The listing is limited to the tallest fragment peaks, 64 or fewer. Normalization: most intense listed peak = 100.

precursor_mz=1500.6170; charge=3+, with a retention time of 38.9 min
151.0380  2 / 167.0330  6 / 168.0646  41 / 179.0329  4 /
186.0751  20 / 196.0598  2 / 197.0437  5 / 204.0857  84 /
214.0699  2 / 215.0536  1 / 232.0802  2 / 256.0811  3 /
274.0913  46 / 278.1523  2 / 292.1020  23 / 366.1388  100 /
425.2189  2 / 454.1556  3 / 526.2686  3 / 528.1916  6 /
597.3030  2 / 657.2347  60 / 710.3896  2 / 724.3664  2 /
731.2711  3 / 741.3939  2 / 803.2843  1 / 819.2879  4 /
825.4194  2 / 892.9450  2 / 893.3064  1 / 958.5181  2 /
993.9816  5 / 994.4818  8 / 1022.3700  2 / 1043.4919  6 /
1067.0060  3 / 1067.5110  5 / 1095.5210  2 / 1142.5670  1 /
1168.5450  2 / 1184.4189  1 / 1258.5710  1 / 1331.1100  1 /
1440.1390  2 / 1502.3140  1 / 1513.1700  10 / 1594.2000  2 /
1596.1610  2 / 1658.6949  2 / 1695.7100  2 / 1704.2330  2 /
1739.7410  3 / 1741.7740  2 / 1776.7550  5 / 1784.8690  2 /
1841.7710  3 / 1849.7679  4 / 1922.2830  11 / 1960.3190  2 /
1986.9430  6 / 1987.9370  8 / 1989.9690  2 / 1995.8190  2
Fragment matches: y2+ (278.1523) | y3+ (425.2189) | y4+ (526.2686) | y5+ (597.3030) | y6+ (710.3896) | y7+ (825.4194) | y9+ (1043.4919) | y10+ (1142.5670) | b7+ (741.3939) | b7-NH3+ (724.3664) | oxonium HexNAc-2H2O (168.0646) | oxonium HexNAc-H2O (186.0751) | oxonium HexNAc (204.0857) | oxonium NeuAc-H2O (274.0913) | oxonium NeuAc (292.1020) | oxonium HexHexNAc (366.1388) | oxonium Hex2HexNAc (528.1916) | oxonium HexHexNAcNeuAc (657.2347) | Y1++ (993.9816) | Y1+Fuc++ (1067.0060) | Y2++ (1095.5210) | Y2+Fuc++ (1168.5450) | Y1+ (1986.9430) | Y1++ iso1 (994.4818) | Y1+Fuc++ iso1 (1067.5110) | Y1+ iso1 (1987.9370)
Interpretation: ALSQQN(+2715.96)VSMDLATFMK (90%)
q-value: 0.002
From protein: Mesothelin (MSLN, Q13421)
Protein positions: 518-533
Organism: Homo sapiens
Measured neutral mass: 4498.829 Da

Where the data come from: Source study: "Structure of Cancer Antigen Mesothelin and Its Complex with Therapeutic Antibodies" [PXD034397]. Sample from Homo sapiens. For digestion, trypsin was used. Instrument | Orbitrap Fusion.